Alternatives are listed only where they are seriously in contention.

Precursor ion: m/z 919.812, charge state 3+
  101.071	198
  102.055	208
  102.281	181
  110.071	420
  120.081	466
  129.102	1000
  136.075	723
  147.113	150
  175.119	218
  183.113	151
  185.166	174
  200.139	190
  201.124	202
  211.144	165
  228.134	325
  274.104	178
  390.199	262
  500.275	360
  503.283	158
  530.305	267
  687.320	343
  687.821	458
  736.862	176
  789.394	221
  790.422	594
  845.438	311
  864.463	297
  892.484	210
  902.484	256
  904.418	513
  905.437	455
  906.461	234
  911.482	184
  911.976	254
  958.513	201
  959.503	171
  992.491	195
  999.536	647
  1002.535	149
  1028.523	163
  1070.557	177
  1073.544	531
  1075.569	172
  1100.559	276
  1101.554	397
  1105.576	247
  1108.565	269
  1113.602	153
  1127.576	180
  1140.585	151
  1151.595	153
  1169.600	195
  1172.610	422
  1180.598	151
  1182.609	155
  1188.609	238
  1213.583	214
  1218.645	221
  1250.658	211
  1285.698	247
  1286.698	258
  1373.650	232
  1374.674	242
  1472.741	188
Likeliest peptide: TSCERIVDPVSGEVIVDINDLINEK (confidence 90%)
Formula: C117H197N31O43S
Share of listed intensity explained: 35%
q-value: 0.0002
Source protein: DNA-directed RNA polymerase subunit beta' (rpoC, B2UQY1)
Protein positions: 845-869
Observed mass: 2756.414 Da
Peak identities:
102.055,imm. E
129.102,y1-H2O
147.113,y1
274.104,int(SGE)
390.199,y3
503.283,y4
687.320,b13²⁺
687.821,b13²⁺ isotope
736.862,b14²⁺
789.394,b7
845.438,y7
904.418,b8
958.513,y8
1073.544,y9
1100.559,b10
1172.610,y10
1285.698,y11
1286.698,y11 isotope
1373.650,b13

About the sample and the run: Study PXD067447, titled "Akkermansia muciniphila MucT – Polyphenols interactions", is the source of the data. The specimen is from Akkermansia muciniphila ATCC BAA-835. Conditions of this sample: strain: MucT (ATCC BAA-835); material: cells; medium: basal medium; treatment: vehicle control; time: 21 h. The digest was prepared with trypsin. The instrument in this experiment was Orbitrap Exploris 480; ions were fragmented by HCD.